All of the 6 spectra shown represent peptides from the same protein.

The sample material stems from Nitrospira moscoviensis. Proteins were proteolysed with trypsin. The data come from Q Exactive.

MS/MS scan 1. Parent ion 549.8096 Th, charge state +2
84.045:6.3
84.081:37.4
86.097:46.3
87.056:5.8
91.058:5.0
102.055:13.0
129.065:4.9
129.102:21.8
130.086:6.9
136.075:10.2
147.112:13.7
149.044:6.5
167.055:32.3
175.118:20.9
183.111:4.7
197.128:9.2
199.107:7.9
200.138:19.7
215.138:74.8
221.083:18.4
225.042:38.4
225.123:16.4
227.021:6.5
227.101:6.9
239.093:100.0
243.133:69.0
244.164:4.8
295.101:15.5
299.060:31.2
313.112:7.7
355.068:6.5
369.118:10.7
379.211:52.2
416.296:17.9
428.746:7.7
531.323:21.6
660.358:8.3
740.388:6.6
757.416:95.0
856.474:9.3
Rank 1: ELVPEDKLR (high, 99%)
Fragment assignments:
84.045 E-H2O immonium
84.081 K-NH3 immonium
86.097 L/I immonium
102.055 a1
175.118 y1
197.128 VP internal
199.107 PE-CO internal
215.138 a2
225.123 b2-H2O
227.101 PE internal
243.133 b2
379.211 y6++
416.296 y3
428.746 y7++
531.323 y4
660.358 y5
740.388 y6-NH3
757.416 y6

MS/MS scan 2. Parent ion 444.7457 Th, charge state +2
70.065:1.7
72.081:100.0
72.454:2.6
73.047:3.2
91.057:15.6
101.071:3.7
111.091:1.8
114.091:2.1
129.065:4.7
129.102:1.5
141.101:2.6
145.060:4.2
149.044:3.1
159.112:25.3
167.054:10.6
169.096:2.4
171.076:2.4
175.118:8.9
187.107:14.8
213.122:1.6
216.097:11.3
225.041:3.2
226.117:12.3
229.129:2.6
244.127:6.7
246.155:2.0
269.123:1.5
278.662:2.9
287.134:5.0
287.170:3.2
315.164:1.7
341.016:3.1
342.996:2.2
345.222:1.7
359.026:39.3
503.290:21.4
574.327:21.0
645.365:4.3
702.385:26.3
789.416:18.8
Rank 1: VSGAAGTVAR (high, 99%)
Fragment assignments:
72.081 V immonium
101.071 GA-CO internal
129.065 GA internal
145.060 SG internal
159.112 a2
169.096 b2-H2O
175.118 y1
187.107 b2
216.097 SGA internal
226.117 b3-H2O
229.129 y2-NH3
244.127 b3
246.155 y2
278.662 y6-H2O++
287.134 SGAA internal
287.170 a4
315.164 b4
345.222 y3
503.290 y5
574.327 y6
645.365 y7
702.385 y8
789.416 y9

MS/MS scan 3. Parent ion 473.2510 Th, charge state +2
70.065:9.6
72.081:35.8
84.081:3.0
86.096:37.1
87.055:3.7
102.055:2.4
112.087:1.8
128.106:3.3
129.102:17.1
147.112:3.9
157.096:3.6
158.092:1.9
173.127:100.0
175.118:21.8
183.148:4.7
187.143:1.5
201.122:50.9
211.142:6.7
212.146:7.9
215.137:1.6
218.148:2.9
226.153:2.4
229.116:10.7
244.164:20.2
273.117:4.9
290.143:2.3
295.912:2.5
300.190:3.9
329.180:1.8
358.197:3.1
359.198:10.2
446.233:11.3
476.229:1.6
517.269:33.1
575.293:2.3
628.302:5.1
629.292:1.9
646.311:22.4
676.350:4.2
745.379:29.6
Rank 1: SIVEAGVDR (high, 99%)
Fragment assignments:
72.081 V immonium
86.096 L/I immonium
102.055 E immonium
112.087 R-NH3 immonium
129.102 GV-CO internal
157.096 GV internal
158.092 y1-NH3
173.127 a2
175.118 y1
201.122 b2
229.116 VE internal
273.117 y2-NH3
290.143 y2
300.190 b3
446.233 y4
517.269 y5
628.302 y6-H2O
646.311 y6
745.379 y7

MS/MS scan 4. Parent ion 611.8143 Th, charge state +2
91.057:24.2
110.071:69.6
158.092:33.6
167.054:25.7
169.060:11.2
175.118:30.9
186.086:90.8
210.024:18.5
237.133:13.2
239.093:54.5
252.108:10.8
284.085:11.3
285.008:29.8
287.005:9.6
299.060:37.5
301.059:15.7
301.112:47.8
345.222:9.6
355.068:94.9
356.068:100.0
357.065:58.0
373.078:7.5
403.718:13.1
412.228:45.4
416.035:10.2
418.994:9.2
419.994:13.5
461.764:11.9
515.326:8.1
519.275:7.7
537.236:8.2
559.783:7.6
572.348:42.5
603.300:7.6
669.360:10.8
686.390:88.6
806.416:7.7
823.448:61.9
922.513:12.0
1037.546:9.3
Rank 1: NADVHNGGIAVR (high, 99%)
Fragment assignments:
110.071 H immonium
158.092 a2
169.060 b2-NH3
175.118 y1
186.086 b2
237.133 VH internal
252.108 HN internal
284.085 b3-NH3
301.112 b3
345.222 y3
403.718 y8-NH3++
412.228 y8++
461.764 y9++
515.326 y5
519.275 y10++
537.236 b5
572.348 y6
603.300 precursor-NH3++
669.360 y7-NH3
686.390 y7
806.416 y8-NH3
823.448 y8
922.513 y9
1037.546 y10

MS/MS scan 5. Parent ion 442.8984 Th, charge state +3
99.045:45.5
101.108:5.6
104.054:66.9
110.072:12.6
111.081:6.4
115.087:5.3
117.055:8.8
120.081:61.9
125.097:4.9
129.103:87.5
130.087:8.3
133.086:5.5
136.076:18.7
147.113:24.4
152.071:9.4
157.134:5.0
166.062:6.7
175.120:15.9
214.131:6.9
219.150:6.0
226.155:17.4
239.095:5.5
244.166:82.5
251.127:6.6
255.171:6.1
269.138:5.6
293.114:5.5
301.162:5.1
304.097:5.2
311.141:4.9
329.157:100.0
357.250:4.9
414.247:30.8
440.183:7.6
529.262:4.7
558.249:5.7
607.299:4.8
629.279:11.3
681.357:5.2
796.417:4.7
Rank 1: MGDVKEYFIPK (high, 99%)
Fragment assignments:
101.108 K immonium
104.054 M immonium
120.081 F immonium
129.103 y1-H2O
130.087 y1-NH3
136.076 Y immonium
147.113 y1
226.155 y2-H2O
244.166 y2
304.097 b3
357.250 y3
440.183 EYF internal

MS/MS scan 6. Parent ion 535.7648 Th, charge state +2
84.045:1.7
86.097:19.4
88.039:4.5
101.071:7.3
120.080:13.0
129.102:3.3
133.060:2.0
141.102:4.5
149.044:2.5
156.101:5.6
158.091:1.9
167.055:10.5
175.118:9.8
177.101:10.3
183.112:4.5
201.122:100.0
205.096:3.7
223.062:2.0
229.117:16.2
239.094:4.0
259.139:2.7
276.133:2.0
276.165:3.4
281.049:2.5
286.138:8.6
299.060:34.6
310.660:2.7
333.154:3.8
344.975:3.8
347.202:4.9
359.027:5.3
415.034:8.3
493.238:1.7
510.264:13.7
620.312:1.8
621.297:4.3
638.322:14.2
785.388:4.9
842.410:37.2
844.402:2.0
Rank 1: DIGFQYATR (high, 99%)
Fragment assignments:
84.045 Q-NH3 immonium
86.097 L/I immonium
88.039 a1
101.071 Q immonium
120.080 F immonium
158.091 y1-NH3
175.118 y1
177.101 GF-CO internal
201.122 a2
205.096 GF internal
229.117 b2
259.139 y2-NH3
276.133 FQ internal
276.165 y2
286.138 b3
310.660 y5-H2O++
333.154 GFQ internal
347.202 y3
493.238 y4-NH3
510.264 y4
620.312 y5-H2O
621.297 y5-NH3
638.322 y5
785.388 y6
842.410 y7

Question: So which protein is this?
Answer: DNA-directed RNA polymerase subunit beta' (rpoC, A0A0K2G9J9).

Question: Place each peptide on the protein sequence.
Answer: ELVPEDKLR (158-166), DIGFQYATR (614-622), SIVEAGVDR (853-861), NADVHNGGIAVR (950-961), VSGAAGTVAR (1079-1088), MGDVKEYFIPK (1171-1181).

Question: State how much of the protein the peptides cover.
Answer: 60 of 1395 residues covered (4%).